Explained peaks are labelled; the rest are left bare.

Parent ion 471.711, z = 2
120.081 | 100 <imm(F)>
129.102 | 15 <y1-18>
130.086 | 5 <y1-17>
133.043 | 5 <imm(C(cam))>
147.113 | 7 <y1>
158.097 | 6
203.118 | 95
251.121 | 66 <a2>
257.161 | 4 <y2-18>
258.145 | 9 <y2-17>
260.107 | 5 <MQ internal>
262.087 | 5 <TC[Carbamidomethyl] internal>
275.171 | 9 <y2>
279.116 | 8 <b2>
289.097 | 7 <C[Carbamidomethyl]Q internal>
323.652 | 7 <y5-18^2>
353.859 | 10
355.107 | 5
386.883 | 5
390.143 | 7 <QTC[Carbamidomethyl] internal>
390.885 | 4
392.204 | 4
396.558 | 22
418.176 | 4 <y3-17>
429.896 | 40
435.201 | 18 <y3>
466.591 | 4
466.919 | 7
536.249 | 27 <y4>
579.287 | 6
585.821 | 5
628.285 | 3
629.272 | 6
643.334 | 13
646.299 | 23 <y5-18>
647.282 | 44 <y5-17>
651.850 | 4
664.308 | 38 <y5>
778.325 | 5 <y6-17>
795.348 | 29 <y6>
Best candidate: FMQTC[Carbamidomethyl]QK (prob. 99%)
Intensity explained: 65% | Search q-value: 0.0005 | Protein match: Zinc finger protein 809-like (LOC113505208, A0A7E5WTM2) | Taxon: Trichoplusia ni | Order not fixed by the main ion series: none

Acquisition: The sample derives from Trichoplusia ni. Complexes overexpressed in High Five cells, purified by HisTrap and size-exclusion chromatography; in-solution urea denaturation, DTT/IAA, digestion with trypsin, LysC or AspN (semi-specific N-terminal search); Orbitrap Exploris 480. Sample conditions: strain: High Five cells; material: purified recombinant human UBR4/KCMF1/CALM1 complex with copurified insect proteins; extract: HisTrap affinity and size-exclusion purification. Proteins were subjected to digestion with trypsin. MS instrument: Orbitrap Exploris 480 | fragmentation: HCD.